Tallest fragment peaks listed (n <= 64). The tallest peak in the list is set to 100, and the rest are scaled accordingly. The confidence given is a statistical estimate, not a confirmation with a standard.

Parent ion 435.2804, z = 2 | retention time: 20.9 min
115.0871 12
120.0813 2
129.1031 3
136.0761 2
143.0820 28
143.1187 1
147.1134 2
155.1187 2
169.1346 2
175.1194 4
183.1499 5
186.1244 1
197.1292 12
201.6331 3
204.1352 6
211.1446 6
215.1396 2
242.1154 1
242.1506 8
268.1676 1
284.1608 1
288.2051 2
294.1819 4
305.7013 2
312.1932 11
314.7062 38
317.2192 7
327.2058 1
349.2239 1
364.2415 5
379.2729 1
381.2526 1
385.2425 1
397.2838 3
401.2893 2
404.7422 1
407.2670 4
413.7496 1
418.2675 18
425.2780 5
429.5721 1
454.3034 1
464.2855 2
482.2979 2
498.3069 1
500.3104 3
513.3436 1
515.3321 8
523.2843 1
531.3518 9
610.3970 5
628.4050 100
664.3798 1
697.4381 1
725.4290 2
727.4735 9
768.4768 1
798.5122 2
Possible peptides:
* AAVPLTLGK (99%)
Mods: none | Elemental formula: C40H72N10O11 | Monoisotopic mass: 868.5382 Da | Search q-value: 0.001 | Protein match: Heterodisulfide reductase subunit A (SAMN02745219_00975, A0A1M6DMM5) | Residues: 579-587 | Measured neutral mass: 868.546 Da | Peptide ends: one end was not made by the enzyme | Order not fixed by the main ion series: none
Labelled peaks: 115.09 a2 | 129.10 y1-H2O | 143.08 b2 | 147.11 y1 | 169.13 int(VP-CO) | 183.15 int(PL-CO) | 186.12 y2-H2O | 197.13 int(VP) | 204.14 y2 | 211.14 int(PL) | 215.14 int(LT) | 242.15 b3 | 268.17 int(AVP) | 294.18 int(PLT-H2O) | 305.70 y6-H2O^2 | 312.19 int(PLT) | 314.71 y6^2 | 317.22 y3 | 364.24 y7^2 | 381.25 int(AVPL) | 418.27 y4 | 425.28 int(PLTL) | 482.30 int(PLTLG) | 513.34 y5-H2O | 531.35 y5 | 610.40 y6-H2O | 628.41 y6 | 727.47 y7 | 798.51 y8

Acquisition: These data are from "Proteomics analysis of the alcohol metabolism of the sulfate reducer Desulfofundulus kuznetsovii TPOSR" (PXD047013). Derived from Desulfofundulus sp. TPOSR. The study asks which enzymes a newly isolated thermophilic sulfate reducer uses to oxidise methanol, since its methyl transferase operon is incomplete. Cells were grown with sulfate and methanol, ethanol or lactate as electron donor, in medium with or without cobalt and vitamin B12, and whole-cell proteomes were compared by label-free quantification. The sample: strain: TPOSR (DSM 110707); genome: GCF_011393055.1; material: cells; treatment: lactate (20 mM) as electron donor; time: mid-exponential phase. The protease here was trypsin. Fragment spectra were generated by HCD and measured on Orbitrap Exploris 480.